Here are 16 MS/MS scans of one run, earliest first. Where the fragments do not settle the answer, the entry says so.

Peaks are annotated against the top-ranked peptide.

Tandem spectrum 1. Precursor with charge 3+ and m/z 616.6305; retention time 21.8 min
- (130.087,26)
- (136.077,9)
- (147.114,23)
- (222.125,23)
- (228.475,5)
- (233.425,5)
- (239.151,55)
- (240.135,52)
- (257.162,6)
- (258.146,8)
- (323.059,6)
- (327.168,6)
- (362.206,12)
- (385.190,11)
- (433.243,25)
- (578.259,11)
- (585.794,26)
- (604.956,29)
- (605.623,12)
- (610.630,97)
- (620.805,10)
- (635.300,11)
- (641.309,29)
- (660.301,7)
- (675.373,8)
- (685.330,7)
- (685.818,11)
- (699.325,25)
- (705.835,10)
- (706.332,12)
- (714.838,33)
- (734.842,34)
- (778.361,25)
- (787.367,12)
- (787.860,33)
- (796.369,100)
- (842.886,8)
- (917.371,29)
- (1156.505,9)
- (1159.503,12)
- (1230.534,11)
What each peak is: 130.087 y1-NH3+, 136.077 immonium Y, 147.114 y1+, 239.151 b2-H2O+, 240.135 b2-NH3+, 257.162 b2+, 258.146 y2-NH3+, 362.206 y3+, 433.243 y4+, 578.259 b9-H2O++, 585.794 y10++, 610.630 parent-H2O+++, 635.300 b10-NH3++, 641.309 y11-H2O++, 660.301 b5-H2O+, 675.373 y6+, 699.325 b11-H2O++, 705.835 y12-H2O++, 706.332 y12-NH3++, 714.838 y12++, 734.842 b12-H2O++, 778.361 b13-H2O++, 787.367 b13++, 787.860 y13-NH3++, 796.369 y13++, 842.886 b14-NH3++, 1156.505 b9-NH3+
Rank 1: QKYEETH(+57.02)AELEASQK 0.55 or QKYEETHAE(+57.02)LEASQK 0.15
The doubt is over which residue is modified.
Precursor neutral mass: 1846.870 Da

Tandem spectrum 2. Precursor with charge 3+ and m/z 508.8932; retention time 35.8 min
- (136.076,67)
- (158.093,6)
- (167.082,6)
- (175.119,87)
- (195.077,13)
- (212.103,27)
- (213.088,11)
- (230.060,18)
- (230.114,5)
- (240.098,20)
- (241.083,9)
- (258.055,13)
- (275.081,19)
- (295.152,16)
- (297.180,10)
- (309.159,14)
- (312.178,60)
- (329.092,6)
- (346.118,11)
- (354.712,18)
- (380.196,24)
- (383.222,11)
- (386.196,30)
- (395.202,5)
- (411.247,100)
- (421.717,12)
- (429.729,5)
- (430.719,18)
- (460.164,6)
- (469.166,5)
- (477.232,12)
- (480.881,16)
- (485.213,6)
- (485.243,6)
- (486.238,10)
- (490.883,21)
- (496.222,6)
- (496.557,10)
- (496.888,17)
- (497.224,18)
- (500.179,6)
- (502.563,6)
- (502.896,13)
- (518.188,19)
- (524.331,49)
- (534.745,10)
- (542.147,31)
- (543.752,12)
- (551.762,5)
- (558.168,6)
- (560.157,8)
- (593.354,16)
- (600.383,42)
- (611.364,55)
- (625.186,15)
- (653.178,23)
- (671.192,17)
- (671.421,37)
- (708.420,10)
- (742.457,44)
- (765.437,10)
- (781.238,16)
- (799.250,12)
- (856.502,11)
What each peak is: 136.076 immonium Y, 158.093 y1-NH3+, 175.119 y1+, 230.114 a2+, 240.098 b2-H2O+, 241.083 b2-NH3+, 295.152 y2-NH3+, 297.180 y5-H2O++, 312.178 y2+, 354.712 y6++, 383.222 y7++, 411.247 y3+, 502.896 parent-H2O+++, 524.331 y4+, 542.147 b4-H2O+, 543.752 y10-H2O++, 560.157 b4+, 593.354 y5-H2O+, 611.364 y5+, 671.192 b5-H2O+, 708.420 y6+, 765.437 y7+, 799.250 b7-H2O+
Rank 1: QEYDEAGPSIVHR and an aluminium ion in place of three protons (+23.958 Da), position not fixed by the fragments 0.90
Precursor neutral mass: 1523.658 Da

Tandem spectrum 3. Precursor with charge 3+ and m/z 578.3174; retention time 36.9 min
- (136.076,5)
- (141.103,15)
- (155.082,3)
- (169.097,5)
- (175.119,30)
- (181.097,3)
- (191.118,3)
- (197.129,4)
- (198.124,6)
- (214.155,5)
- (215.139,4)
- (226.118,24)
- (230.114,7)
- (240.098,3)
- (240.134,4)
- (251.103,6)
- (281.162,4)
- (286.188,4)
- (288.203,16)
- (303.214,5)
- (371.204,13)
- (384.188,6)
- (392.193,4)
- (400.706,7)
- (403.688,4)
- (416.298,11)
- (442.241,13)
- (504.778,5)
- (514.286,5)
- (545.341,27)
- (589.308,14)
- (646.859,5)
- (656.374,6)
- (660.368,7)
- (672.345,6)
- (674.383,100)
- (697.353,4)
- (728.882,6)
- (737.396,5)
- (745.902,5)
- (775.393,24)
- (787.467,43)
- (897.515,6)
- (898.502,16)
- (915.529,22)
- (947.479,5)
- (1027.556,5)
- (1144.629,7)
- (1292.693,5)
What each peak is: 175.119 y1+, 226.118 b2-NH3+, 230.114 int TQ, 286.188 y2-NH3+, 303.214 y2+, 371.204 b3+, 400.706 b7-H2O++, 416.298 y3+, 442.241 b4+, 545.341 y4+, 589.308 b5+, 656.374 y5-H2O+, 672.345 b6-H2O+, 674.383 y5+, 737.396 y12-NH3++, 745.902 y12++, 787.467 y6+, 897.515 y7-H2O+, 898.502 y7-NH3+, 915.529 y7+, 1144.629 y9+
Rank 1: (+57.02)-GKQAFTQQIEELKR 0.75
Precursor neutral mass: 1731.930 Da

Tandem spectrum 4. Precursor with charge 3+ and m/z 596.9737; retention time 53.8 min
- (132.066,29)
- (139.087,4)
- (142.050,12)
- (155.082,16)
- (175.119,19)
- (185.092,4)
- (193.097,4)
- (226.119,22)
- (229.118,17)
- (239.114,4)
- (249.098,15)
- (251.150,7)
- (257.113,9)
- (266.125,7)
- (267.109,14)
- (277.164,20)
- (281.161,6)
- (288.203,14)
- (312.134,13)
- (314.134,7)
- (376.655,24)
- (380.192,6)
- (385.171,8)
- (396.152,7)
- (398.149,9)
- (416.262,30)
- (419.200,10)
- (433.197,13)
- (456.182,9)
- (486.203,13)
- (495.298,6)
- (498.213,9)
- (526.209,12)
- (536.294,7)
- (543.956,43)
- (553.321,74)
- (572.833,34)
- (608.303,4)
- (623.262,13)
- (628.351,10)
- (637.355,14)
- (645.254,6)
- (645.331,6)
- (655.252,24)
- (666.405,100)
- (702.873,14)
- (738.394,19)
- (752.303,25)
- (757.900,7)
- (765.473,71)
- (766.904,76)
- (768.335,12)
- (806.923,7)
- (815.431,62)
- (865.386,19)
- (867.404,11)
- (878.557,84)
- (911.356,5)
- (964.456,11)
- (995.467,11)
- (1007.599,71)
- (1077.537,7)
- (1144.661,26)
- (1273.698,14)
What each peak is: 175.119 y1+, 229.118 a2+, 239.114 int EH-CO, 249.098 int EH-H2O, 251.150 int LH, 257.113 b2+, 266.125 int HQ, 267.109 int EH, 277.164 y4++, 288.203 y2+, 314.134 b3+, 380.192 int HEL, 385.171 b4+, 396.152 int EHE, 398.149 int MEH, 416.262 y3+, 456.182 b8++, 495.298 y8-H2O++, 536.294 y4-NH3+, 553.321 y4+, 572.833 y9++, 628.351 y10-H2O++, 637.355 y10++, 645.254 b6+, 666.405 y5+, 702.873 y11++, 738.394 y12++, 757.900 y13-H2O++, 765.473 y6+, 766.904 y13++, 878.557 y7+, 911.356 b8+, 1007.599 y8+, 1144.661 y9+, 1273.698 y10+
Rank 1: (+42.01)-TP(+15.99)GAMEHELVLHQLR 0.90
Intensity explained: 65%
Precursor neutral mass: 1787.899 Da

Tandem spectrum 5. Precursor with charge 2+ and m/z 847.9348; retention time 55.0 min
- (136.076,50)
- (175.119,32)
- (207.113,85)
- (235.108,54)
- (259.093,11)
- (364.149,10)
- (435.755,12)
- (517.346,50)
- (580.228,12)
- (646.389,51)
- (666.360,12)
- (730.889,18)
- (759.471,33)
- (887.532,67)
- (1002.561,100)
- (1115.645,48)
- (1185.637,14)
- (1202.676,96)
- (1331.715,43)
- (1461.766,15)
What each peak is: 136.076 immonium Y, 175.119 y1+, 207.113 a2+, 235.108 b2+, 259.093 int EE, 364.149 b3+, 435.755 y7-NH3++, 517.346 y4+, 580.228 b5+, 646.389 y5+, 666.360 y11++, 730.889 y12++, 759.471 y6+, 887.532 y7+, 1002.561 y8+, 1115.645 y9+, 1185.637 y10-NH3+, 1202.676 y10+, 1331.715 y11+
Rank 1: AYEESLDQLETLKR 0.99
Intensity explained: 98%
Precursor neutral mass: 1693.855 Da

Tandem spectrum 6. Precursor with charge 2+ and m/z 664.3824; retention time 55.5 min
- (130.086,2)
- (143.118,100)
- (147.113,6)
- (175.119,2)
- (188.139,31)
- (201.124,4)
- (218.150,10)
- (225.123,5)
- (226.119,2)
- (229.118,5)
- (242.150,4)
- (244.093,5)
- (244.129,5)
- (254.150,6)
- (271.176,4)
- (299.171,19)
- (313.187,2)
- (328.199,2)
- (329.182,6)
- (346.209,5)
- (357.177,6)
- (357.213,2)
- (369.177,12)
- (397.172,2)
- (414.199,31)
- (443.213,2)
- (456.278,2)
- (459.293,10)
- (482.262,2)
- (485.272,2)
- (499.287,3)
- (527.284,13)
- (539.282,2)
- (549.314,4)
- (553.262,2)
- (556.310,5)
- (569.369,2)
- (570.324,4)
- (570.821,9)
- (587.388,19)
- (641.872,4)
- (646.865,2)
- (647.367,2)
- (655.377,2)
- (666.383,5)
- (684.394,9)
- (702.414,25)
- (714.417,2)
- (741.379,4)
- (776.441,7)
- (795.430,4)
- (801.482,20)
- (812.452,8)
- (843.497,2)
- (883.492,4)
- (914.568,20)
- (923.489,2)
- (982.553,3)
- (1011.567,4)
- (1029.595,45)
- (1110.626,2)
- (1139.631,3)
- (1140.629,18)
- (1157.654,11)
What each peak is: 130.086 y1-NH3+, 143.118 a1+, 147.113 y1+, 201.124 y2-NH3+, 218.150 y2+, 229.118 int DL, 242.150 int LQ, 244.093 int QD, 244.129 int DK, 271.176 a2+, 299.171 b2+, 313.187 int LQA, 328.199 y3-H2O+, 329.182 y3-NH3+, 346.209 y3+, 357.177 int QDL, 357.213 int DKL, 397.172 b3-NH3+, 414.199 b3+, 443.213 int DLVD, 456.278 int LVDK, 459.293 y4+, 485.272 int DKLQ, 499.287 a4+, 527.284 b4+, 570.324 y10-H2O++, 570.821 y10-NH3++, 587.388 y5+, 655.377 parent-H2O++, 702.414 y6+, 741.379 b6+, 801.482 y7+, 914.568 y8+, 982.553 b8+, 1029.595 y9+, 1110.626 b9+, 1140.629 y10-NH3+, 1157.654 y10+
Rank 1: (+57.02)-LQDLVDKLQAK 0.85
Intensity explained: 77%
Precursor neutral mass: 1326.750 Da

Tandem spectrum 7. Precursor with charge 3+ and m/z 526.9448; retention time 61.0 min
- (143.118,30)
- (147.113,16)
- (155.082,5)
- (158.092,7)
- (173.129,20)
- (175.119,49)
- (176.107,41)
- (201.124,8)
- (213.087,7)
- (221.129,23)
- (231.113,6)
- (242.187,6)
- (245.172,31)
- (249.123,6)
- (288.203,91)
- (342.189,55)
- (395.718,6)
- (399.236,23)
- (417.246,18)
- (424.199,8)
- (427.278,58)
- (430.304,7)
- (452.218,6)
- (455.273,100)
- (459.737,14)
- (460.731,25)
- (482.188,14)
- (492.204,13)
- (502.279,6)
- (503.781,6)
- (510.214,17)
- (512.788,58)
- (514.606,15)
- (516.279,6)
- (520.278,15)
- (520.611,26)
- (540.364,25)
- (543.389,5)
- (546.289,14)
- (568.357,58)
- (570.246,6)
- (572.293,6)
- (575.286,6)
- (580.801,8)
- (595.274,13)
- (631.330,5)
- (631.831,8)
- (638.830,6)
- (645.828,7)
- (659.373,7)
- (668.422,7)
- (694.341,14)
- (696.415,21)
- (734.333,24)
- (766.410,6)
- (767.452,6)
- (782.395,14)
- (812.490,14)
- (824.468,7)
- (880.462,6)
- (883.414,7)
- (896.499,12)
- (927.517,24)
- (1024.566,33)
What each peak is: 158.092 y1-NH3+, 175.119 y1+, 288.203 y2+, 342.189 b3+, 399.236 y3-H2O+, 417.246 y3+, 427.278 a4+, 452.218 b8-NH3++, 455.273 b4+, 460.731 b8++, 540.364 a5+, 546.289 y4+, 568.357 b5+, 659.373 y5+, 668.422 a6+, 694.341 b12-NH3++, 696.415 b6+, 767.452 b7+, 883.414 y7+
Rank 1: RANLLQAEIEELR, carrying an aluminium ion in place of three protons (+23.958 Da) at an undetermined site 0.90
Precursor neutral mass: 1577.813 Da

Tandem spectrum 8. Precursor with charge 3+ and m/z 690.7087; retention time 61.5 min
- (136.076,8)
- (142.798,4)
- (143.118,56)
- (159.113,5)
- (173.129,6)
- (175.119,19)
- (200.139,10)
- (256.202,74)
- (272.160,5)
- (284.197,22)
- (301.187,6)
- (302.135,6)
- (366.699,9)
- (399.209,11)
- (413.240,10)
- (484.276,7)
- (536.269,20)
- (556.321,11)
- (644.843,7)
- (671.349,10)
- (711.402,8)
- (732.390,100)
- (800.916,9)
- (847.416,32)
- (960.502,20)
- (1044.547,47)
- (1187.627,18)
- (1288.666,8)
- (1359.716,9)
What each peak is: 143.118 a1+, 175.119 y1+, 256.202 a2+, 272.160 int VAT, 284.197 b2+, 366.699 y6++, 399.209 y3+, 413.240 b3+, 484.276 b4+, 536.269 y4+, 644.843 y12++, 671.349 y13-H2O++, 711.402 b6+, 732.390 y6+, 847.416 y7+, 960.502 y8+, 1187.627 y11+, 1288.666 y12+, 1359.716 y13+
Rank 1: (+57.02)-LLEAQVATGGIIDPVHSHR 0.70
Precursor neutral mass: 2069.104 Da

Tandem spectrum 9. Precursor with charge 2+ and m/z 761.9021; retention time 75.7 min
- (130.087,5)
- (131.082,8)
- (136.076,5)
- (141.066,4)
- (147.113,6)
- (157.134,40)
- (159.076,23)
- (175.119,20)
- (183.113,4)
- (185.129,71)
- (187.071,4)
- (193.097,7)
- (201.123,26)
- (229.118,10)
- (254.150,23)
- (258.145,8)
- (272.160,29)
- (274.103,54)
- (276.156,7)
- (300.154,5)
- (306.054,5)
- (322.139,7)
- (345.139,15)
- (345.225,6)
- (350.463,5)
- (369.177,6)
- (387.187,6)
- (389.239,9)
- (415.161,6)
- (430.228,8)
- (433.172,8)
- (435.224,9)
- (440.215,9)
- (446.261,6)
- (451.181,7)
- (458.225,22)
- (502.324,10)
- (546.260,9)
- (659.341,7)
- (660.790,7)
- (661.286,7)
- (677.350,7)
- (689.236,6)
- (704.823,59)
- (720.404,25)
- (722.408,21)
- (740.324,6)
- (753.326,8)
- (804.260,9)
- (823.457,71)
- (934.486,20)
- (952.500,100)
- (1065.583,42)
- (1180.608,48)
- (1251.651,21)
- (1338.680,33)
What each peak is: none
Rank 1: no reliable match
Precursor neutral mass: 1521.790 Da

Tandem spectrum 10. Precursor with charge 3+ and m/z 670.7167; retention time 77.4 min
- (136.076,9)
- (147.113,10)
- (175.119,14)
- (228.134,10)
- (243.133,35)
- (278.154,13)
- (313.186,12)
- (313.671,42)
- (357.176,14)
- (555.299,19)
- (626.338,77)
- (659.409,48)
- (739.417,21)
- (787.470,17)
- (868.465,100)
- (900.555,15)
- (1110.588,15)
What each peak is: 147.113 y1+, 228.134 int VQ, 243.133 int LE, 278.154 b4++, 313.186 int QAL, 313.671 b5++, 555.299 b4+, 626.338 b5+, 659.409 y6+, 739.417 b6+, 787.470 y7+, 868.465 b7+, 900.555 y8+, 1110.588 b9+
Rank 1: (+57.02)-RNVQALEIELQSQLALK 0.70
Precursor neutral mass: 2009.128 Da

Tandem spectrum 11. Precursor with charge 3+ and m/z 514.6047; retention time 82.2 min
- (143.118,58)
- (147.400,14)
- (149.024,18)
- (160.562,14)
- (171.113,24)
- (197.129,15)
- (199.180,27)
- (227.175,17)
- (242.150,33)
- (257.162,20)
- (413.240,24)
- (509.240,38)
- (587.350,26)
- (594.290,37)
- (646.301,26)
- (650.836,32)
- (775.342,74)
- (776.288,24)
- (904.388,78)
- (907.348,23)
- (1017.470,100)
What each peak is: 143.118 int GL-CO, 171.113 int GL, 199.180 int LL-CO, 227.175 int LL, 242.150 b3+, 413.240 int GLLE, 509.240 y8++, 594.290 y10++, 646.301 y5+, 650.836 y11++, 775.342 y6+, 904.388 y7+, 1017.470 y8+
Rank 1: AGLLGLLEEMRD(-18.01)DK 0.20 or AGLLGLLEEMRDD(-18.01)K 0.20
The doubt is over which residue is modified.
Precursor neutral mass: 1540.792 Da

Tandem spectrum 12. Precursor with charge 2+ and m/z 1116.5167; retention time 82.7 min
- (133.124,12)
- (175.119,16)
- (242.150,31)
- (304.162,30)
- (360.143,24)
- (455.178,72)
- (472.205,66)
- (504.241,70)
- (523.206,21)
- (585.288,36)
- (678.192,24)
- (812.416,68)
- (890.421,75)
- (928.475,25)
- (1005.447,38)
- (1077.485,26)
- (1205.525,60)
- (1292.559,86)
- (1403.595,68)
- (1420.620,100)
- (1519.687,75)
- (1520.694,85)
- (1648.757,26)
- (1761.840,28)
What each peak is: 175.119 y1+, 242.150 int LQ, 304.162 y2+, 455.178 b4-NH3+, 472.205 b4+, 504.241 y4+, 585.288 b5+, 812.416 b7+, 890.421 y8+, 1005.447 y9+, 1205.525 y11+, 1292.559 y12+, 1403.595 y13-NH3+, 1420.620 y13+, 1519.687 y14+, 1520.694 y14+ isotope
Rank 1: N(+0.98)DLQLQVQSEADSLADAEER 0.90 or NDLQ(+0.98)LQVQSEADSLADAEER 0.05
The doubt is over which residue is modified.
Intensity explained: 84%
Precursor neutral mass: 2231.019 Da

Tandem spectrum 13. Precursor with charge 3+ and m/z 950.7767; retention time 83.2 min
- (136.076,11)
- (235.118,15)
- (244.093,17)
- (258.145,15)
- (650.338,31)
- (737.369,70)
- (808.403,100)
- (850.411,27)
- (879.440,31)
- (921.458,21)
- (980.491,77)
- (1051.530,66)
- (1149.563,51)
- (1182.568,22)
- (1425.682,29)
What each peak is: 136.076 immonium Y, 244.093 int EN, 258.145 y2-H2O+, 650.338 y6+, 737.369 y7+, 808.403 y8+, 850.411 b6+, 879.440 y9+, 921.458 b7+, 980.491 y10+, 1051.530 y11+, 1149.563 b9+, 1182.568 y12+, 1425.682 b11+
Rank 1: (+57.02)-EKLC(+57.02)YVALDFENEMATAASSSSLEK 0.15 or EK(+57.02)LC(+57.02)YVALDFENEMATAASSSSLEK 0.10 or E(+57.02)KLC(+57.02)YVALDFENEMATAASSSSLEK 0.10
The doubt is over which residue is modified.
Precursor neutral mass: 2849.308 Da

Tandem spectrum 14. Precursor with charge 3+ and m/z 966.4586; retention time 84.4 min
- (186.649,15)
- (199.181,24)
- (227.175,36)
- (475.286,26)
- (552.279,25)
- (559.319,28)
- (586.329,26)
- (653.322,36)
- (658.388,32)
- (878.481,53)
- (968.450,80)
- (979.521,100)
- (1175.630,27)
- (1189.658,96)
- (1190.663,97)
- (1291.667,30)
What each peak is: 552.279 b5+, 559.319 y4+, 586.329 y10-H2O++, 653.322 b6+, 658.388 y5+, 878.481 y7+, 968.450 b8+, 979.521 y8+, 1189.658 y10+, 1190.663 y10+ isotope
Rank 1: DSVHLTWEPPDDDGGSPLTGYVVEK(+27.99)R 0.40
Precursor neutral mass: 2896.354 Da

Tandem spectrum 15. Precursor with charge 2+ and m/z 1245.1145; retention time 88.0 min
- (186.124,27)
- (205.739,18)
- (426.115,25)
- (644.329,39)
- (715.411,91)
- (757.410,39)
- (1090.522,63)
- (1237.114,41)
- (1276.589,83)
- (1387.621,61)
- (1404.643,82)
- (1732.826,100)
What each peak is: 186.124 b1+, 644.329 b5+, 715.411 y6+, 757.410 b6+, 1090.522 y9+, 1276.589 y11+, 1387.621 y12-NH3+, 1404.643 y12+, 1732.826 y15+
Rank 1: (+57.02)-KLETDISQIQGEMEDIVQEAR 0.35
Precursor neutral mass: 2488.214 Da

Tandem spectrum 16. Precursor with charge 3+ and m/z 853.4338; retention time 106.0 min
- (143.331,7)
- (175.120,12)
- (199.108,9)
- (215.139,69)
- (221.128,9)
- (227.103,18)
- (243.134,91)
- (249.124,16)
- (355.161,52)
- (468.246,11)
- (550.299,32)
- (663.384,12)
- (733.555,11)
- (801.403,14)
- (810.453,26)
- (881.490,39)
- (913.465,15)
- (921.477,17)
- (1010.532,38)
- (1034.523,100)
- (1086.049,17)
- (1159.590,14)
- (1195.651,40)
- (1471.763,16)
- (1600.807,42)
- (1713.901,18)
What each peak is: 175.120 y1+, 199.108 int TP, 215.139 a2+, 221.128 int FT-CO, 227.103 int PE, 243.134 b2+, 249.124 int FT, 355.161 int PEQ, 468.246 int PEQI, 550.299 y4+, 663.384 y5+, 810.453 y6+, 881.490 y7+, 921.477 y14++, 1010.532 y8+, 1034.523 y16++, 1195.651 y9+, 1471.763 y11+, 1600.807 y12+, 1713.901 y13+
Rank 1: IEFTPEQIEEFK(+57.02)EAFLLFDR 0.85
Intensity explained: 90%
Precursor neutral mass: 2557.280 Da

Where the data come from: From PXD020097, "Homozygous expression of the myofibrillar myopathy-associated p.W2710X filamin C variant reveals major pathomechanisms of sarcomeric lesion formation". The sample was prepared from Mus musculus. The sample: material: soleus muscle fiber sarcoplasm, laser-microdissected; extract: tryptic digest. Proteolysis: trypsin. Acquired on Q Exactive.